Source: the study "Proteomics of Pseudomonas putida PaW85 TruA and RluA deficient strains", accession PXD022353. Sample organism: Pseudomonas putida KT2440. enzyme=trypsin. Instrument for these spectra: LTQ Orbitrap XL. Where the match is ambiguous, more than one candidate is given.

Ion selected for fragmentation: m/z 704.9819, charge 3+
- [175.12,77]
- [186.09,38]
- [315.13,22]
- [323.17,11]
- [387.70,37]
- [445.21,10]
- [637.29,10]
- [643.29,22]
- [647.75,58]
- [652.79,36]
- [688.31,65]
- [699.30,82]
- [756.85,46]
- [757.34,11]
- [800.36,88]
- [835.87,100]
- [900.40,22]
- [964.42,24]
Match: NAEQASHAATGADDEARAGDR, very strong, 99%
Modified residues: none
Formula: C81H129N31O36
Theoretical neutral mass: 2111.9216 Da
Explained intensity: 87%
Bonds covered: 11 of 20
From protein: Methyl-accepting chemotaxis protein McpS (mcpS, Q88E10)
Location: 416-436
Taxon: Pseudomonas putida
Stretches of unproven order: N1-A2, A9-D13, A16-D20
Peaks accounted for: 175.12 is y1 | 186.09 is b2 | 315.13 is b3 | 323.17 is y6++ | 387.70 is y7++ | 445.21 is y8++ | 643.29 is y19+++ | 652.79 is y13++ | 688.31 is y14++ | 699.30 is prec-NH3+++ | 756.85 is y15++ | 800.36 is y16++ | 835.87 is y17++ | 964.42 is y19++